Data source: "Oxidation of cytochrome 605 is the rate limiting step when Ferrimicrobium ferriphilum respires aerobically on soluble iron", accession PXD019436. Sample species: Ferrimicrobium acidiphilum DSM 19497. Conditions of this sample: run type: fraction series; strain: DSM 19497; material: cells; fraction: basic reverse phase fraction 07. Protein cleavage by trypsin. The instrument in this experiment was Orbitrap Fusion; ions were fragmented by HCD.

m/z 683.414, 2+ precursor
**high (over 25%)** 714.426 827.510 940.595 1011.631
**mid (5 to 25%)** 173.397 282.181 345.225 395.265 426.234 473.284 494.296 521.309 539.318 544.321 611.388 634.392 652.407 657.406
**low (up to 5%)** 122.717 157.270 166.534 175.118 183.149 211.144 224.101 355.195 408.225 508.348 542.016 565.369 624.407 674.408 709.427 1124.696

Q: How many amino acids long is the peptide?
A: 14 residues.

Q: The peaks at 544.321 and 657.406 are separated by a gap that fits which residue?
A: It works out to 113.085, which fits leucine or isoleucine (L/I) (residue mass 113.084).

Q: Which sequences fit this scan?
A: GSPLALLGLAQGLR (0.99)

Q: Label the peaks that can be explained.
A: 175.118 (y1) | 183.149 (internal PL-28) | 211.144 (internal PL) | 224.101 (b3-18) | 282.181 (internal PLA) | 345.225 (y3) | 355.195 (b4) | 395.265 (internal PLAL) | 408.225 (b5-18) | 426.234 (b5) | 473.284 (y4) | 508.348 (internal PLALL) | 521.309 (b6-18) | 539.318 (b6) | 544.321 (y5) | 565.369 (internal PLALLG) | 611.388 (y12^2) | 624.407 (a7) | 634.392 (b7-18) | 652.407 (b7) | 657.406 (y6) | 674.408 (precursor-18^2) | 709.427 (b8) | 714.426 (y7) | 827.510 (y8) | 940.595 (y9) | 1011.631 (y10)

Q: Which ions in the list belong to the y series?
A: y1, y3, y4, y5, y6, y7, y8, y9, y10 and y12.

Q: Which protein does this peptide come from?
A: Transketolase C-terminal domain-containing protein (FEAC_09690, A0A0D8FYA3), residues 44 to 57.

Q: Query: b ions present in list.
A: b4, b5, b6, b7 and b8.